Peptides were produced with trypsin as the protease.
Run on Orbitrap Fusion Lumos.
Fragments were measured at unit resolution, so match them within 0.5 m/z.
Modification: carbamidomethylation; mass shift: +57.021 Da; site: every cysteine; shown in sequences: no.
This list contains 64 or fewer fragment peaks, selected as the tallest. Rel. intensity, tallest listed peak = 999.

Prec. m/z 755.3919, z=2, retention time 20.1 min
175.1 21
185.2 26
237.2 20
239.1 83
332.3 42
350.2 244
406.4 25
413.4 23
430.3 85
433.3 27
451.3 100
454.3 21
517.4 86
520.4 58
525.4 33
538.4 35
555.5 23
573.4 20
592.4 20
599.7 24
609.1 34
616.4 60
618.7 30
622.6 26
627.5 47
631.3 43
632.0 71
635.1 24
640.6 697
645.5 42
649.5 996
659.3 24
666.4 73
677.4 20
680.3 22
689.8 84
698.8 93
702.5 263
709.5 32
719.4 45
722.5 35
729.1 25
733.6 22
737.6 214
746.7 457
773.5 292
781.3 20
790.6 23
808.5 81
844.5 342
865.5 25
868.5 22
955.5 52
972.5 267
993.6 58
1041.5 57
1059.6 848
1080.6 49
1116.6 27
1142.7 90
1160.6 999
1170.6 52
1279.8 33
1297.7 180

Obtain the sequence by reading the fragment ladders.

Precursor m/z 755.3919 at 2+ works out to 1508.769 Da neutral mass.

Beginning at water plus a proton (19.018), read the y ions from the C-terminus:
y1 175.1: +156.1 = R
y? 430.3: +255.2 = maybe R + V; order not shown
y? 517.4: +87.1 = S
y? 645.5: +128.1 = K/Q
y? 702.5: +57.0 = G
y? 773.5: +71.0 = A
y? 844.5: +71.0 = A
y? 972.5: +128.0 = K/Q
y? 1059.6: +87.1 = S
y? 1160.6: +101.0 = T
y? 1297.7: +137.1 = H
The gap from the last y ion to the whole peptide (MH+) is 212.1, which corresponds to maybe D + P, or L/I + V; order not shown

Here is the b series, read from the N-terminus and starting from a proton (1.007):
b? 350.2: +349.2 = maybe W + Y; order not shown
b? 451.3: +101.1 = T
b? 538.4: +87.1 = S
b? 666.4: +128.0 = K/Q
b? 737.6: +71.2 = A
b? 808.5: +70.9 = A
b? 865.5: +57.0 = G
b? 993.6: +128.1 = K/Q
b? 1080.6: +87.0 = S

Combined: [gap 212.1]HTS(K/Q)AAG(K/Q)S[gap 255.2]R. These steps give only the mass of each gap.

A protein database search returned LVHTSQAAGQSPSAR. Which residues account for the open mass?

Gap 212.1 -> LV (212.152)
Gap 255.2 -> PSA (255.122)
The peptide's calculated mass is 1508.770 Da.

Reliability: firm
Identified fragments:
y1: 175.1
a2: 185.2
b3-H2O: 332.3
b3: 350.2
y4: 430.3
b4-H2O: 433.3
b4: 451.3
y5: 517.4
b5-H2O: 520.4
b5: 538.4
y13-H2O++: 640.6
y6: 645.5
y13++: 649.5
b6: 666.4
y14-H2O++: 689.8
y14++: 698.8
y7: 702.5
a7: 709.5
b7-H2O: 719.4
b7: 737.6
p-H2O++: 746.7
y8: 773.5
b8-H2O: 790.6
b8: 808.5
y9: 844.5
b9: 865.5
y10-NH3: 955.5
y10: 972.5
b10: 993.6
y11-H2O: 1041.5
y11: 1059.6
b11: 1080.6
y12-H2O: 1142.7
y12: 1160.6
y13-H2O: 1279.8
y13: 1297.7